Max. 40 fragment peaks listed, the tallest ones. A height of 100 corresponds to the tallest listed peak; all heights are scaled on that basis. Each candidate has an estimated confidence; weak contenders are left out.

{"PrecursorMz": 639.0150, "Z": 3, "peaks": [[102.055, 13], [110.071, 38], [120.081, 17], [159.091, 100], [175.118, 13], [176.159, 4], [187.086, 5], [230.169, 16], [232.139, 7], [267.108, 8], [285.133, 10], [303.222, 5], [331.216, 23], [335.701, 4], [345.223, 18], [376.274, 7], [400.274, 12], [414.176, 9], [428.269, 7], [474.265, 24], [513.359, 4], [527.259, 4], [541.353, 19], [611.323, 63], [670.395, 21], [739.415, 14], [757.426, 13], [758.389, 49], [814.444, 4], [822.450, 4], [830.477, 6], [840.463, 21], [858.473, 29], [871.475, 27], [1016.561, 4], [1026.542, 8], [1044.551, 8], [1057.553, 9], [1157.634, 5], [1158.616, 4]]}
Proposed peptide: [TMT6plex]-TPLESTWLFHEIGR
Confidence: firm, 99%
Modifications: a TMT 6/10/11-plex tag on the N-terminus | Calculated monoisotopic mass: 1914.0202 Da | Bond coverage: 13 of 13 | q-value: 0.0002 | Protein: Outer dynein arm-docking complex subunit 4 (NEMVEDRAFT_v1g99563, A7S020) | Species: Nematostella vectensis
What each peak is: {"E immonium": 102.055, "H immonium": 110.071, "F immonium": 120.081, "W immonium": 159.091, "y(1)": 175.118, "cleaved tag": 230.169, "y(2)": 232.139, "int. HE": 267.108, "int. FH": 285.133, "a(1)": 303.222, "b(1)": 331.216, "y(3)": 345.223, "a(2)": 400.274, "int. FHE": 414.176, "b(2)": 428.269, "y(4)": 474.265, "a(3)": 513.359, "int. LFHE": 527.259, "b(3)": 541.353, "y(5)": 611.323, "b(4)": 670.395, "b(5)-H2O": 739.415, "b(5)": 757.426, "y(6)": 758.389, "a(6)": 830.477, "b(6)-H2O": 840.463, "b(6)": 858.473, "y(7)": 871.475, "a(7)": 1016.561, "b(7)-H2O": 1026.542, "b(7)": 1044.551, "y(8)": 1057.553, "b(8)": 1157.634}

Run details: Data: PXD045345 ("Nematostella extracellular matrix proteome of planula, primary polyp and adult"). Species of origin: Nematostella vectensis. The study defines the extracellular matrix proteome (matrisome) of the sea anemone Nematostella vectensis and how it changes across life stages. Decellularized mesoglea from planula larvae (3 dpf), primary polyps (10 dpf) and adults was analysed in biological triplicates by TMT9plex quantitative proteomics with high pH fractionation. Recorded for this sample: material: decellularized mesoglea (extracellular matrix). The digest was prepared with trypsin. Tandem mass spectra were obtained on Q Exactive.